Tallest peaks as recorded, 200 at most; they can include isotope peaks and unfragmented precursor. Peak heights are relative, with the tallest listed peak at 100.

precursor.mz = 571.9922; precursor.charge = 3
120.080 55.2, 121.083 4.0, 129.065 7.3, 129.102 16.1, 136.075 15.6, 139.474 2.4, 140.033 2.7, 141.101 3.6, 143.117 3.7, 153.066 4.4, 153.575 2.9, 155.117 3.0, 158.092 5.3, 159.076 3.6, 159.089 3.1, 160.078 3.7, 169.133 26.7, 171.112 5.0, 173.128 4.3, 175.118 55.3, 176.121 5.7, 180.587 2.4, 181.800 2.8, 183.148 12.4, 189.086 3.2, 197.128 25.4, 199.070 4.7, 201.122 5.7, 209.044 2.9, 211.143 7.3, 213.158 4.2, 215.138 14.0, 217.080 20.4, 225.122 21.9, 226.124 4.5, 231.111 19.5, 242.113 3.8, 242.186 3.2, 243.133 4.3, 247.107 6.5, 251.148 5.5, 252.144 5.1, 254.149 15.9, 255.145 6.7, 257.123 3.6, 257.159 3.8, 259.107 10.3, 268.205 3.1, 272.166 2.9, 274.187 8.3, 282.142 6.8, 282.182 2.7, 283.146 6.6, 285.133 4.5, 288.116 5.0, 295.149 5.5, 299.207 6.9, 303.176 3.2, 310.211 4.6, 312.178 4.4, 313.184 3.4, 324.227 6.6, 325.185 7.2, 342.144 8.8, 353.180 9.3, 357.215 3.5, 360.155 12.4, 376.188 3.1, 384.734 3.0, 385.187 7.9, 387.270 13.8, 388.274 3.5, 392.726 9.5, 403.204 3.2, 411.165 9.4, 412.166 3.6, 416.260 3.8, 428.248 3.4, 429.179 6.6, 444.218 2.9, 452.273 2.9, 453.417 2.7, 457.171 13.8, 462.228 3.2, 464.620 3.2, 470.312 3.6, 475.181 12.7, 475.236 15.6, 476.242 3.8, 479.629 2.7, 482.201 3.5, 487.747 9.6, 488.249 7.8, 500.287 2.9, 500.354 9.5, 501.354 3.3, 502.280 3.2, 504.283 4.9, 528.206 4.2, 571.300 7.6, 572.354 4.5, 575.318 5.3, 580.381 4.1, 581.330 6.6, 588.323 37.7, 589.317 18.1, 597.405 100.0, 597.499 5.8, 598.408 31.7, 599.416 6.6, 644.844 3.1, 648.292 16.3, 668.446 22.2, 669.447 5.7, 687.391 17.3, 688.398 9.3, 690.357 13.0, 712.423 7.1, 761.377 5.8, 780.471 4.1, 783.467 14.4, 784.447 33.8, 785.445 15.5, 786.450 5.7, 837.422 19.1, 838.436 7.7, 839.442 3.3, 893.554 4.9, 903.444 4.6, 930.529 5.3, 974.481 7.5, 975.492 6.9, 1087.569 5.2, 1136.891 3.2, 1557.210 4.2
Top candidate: ELLKDLFAPVLYHR
Confidence: 99%
Molecular formula: C82H128N20O20
Monoisotopic mass: 1712.9614 Da
Error: -3.8 ppm
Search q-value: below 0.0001
Species: Nitrospira moscoviensis
Precursor neutral mass: 1712.955 Da
Interpreted peaks:
120.08 imm F
121.08 imm F M+1
136.08 imm Y
158.09 y1-NH3
175.12 y1
176.12 y1 M+1
215.14 a2
225.12 b2-H2O
226.12 b2-H2O M+1
243.13 b2
295.15 y2-NH3
310.21 PVL internal
312.18 y2
357.22 LKD internal
376.19 DLF internal
392.73 y6^2
428.25 y7^2
475.24 y3
476.24 y3 M+1
504.28 KDLF internal
581.33 b5-H2O
588.32 y4
687.39 y5
688.40 y5 M+1
712.42 b6
784.45 y6
785.45 y6 M+1
786.45 y6 M+2
930.53 b8

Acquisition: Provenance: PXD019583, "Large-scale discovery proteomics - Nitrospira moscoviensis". Sample origin: Nitrospira moscoviensis. Experimental condition: run type: fraction series; strain: M-1; genome: NZ_CP011801.1; material: cells; medium: NOB mineral salts medium with nitrite; setting: membrane bioreactor, steady state; extract: soluble protein fraction, high pH reversed-phase fractionated; fraction: high pH fraction 8. The proteins underwent trypsin digestion. The mass spectrometer was Q Exactive.